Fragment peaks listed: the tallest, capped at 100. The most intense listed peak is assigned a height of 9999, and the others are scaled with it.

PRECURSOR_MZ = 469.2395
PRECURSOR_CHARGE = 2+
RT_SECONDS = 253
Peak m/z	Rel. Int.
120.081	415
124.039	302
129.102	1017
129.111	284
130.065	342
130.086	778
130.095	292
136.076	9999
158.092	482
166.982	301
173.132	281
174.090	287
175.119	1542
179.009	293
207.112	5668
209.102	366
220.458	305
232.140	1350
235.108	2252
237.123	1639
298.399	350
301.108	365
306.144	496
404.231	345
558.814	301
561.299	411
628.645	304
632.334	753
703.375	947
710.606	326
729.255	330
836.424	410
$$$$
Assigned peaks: imm Y 136.076, y1-NH3 158.092, y1 175.119, a2 207.112, y2 232.140, b2 235.108, b3 306.144, y5 561.299, y6 632.334, y7 703.375
Top hit: AYAATVEGR
Probability correct: 0.99
Other candidates: none
Modifications: none | Calculated monoisotopic mass: 936.4665 Da | Mass error: -2.2 ppm | Bond coverage: 5 of 8 | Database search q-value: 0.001 | Observed mass: 936.464 Da | Residues whose order the peaks leave open: A1-Y2, T5-E7

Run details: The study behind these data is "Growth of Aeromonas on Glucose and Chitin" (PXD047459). Species in the dataset: Aeromonas bestiarum and Aeromonas rivuli. The sample: strain: DSM 13956; material: culture supernatant (secretome); medium: M9 minimal medium with amorphous chitin 0.5 g/L. Digestion: trypsin. These are HCD spectra acquired on Q Exactive HF.